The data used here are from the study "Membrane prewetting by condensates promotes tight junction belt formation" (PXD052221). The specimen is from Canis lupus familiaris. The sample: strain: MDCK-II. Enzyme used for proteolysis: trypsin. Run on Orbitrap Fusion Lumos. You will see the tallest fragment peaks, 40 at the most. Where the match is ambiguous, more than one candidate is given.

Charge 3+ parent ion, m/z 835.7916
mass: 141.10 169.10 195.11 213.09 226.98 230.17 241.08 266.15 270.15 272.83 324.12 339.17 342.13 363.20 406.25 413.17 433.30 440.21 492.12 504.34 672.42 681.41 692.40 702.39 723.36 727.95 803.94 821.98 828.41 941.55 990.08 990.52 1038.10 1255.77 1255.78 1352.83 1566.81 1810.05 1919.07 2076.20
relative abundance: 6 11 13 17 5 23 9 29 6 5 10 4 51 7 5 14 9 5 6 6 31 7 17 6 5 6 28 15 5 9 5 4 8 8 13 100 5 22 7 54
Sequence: [Acetyl]-SETAPPAPATSTPPEK[TMT6plex]PAAGK[TMT6plex]
Match confidence: very likely, 90%
PTMs: acetylation on the N-terminus, a TMT 6/10/11-plex tag on K16 and a TMT 6/10/11-plex tag on K21 | Chemical formula: C105[13C]8H183N25[15N]2O36 | Monoisotopic mass: 2504.3528 Da | Mass error: +0.1 ppm | Matched intensity: 62% | Bond coverage: 7 of 20 | Source protein: H1.1 linker histone, cluster member (H1-1, A0A8I3Q6R5) | Protein positions: 2-22 | Taxon: Canis lupus | Measured neutral mass: 2504.353 Da | Order taken from the database: S1-A4, P5-A7, P8-T12, P14-K16, P17-A18, G20-K21
What each peak is: 1352.83: y9; 342.13: b3-H2O; 672.42: y5; 266.15: int. APP; 230.17: tag ion; 1810.05: y14; 413.17: b4-H2O; 1255.78: y8; 195.11: int. PP; 169.10: int. AP; 241.08: b2-H2O; 433.30: y2; 1038.10: y17 2+; 363.20: int. PPAP; 681.41: int. PPEK[TMT6plex]; 504.34: y3; 141.10: int. AP-CO; 270.15: int. TAP